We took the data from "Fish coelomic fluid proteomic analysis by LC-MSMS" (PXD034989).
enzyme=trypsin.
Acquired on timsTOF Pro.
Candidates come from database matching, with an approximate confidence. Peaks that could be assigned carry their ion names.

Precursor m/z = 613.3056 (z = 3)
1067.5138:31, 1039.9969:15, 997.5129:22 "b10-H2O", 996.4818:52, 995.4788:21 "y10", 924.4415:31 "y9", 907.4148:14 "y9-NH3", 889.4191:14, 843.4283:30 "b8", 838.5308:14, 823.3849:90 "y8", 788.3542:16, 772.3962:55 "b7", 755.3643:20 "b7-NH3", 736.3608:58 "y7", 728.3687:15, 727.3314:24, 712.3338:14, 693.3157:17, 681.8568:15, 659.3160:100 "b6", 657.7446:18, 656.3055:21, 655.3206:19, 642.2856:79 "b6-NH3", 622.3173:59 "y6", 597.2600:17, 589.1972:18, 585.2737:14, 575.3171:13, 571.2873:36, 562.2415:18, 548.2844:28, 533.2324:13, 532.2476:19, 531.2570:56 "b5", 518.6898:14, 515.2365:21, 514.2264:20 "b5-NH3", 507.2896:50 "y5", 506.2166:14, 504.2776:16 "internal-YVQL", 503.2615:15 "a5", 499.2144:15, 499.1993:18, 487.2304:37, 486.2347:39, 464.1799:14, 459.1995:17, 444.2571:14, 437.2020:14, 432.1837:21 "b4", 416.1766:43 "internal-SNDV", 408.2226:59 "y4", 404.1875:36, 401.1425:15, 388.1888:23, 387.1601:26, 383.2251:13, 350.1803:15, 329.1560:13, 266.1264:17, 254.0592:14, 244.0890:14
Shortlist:
1. GPNYVQLAATSNDVFGGK, secure
Modifications: none
Monoisotopic mass: 1836.9006 Da
Precursor mass error: -3.1 ppm
Explained intensity: 50%
Backbone bonds with an ion: 11 of 17
Protein: Complement C4 (c4, A0A6P6LD37)
Protein positions: 100-117
Observed mass: 1836.895 Da
Order not fixed by the main ion series: G1-Y4, F15-K18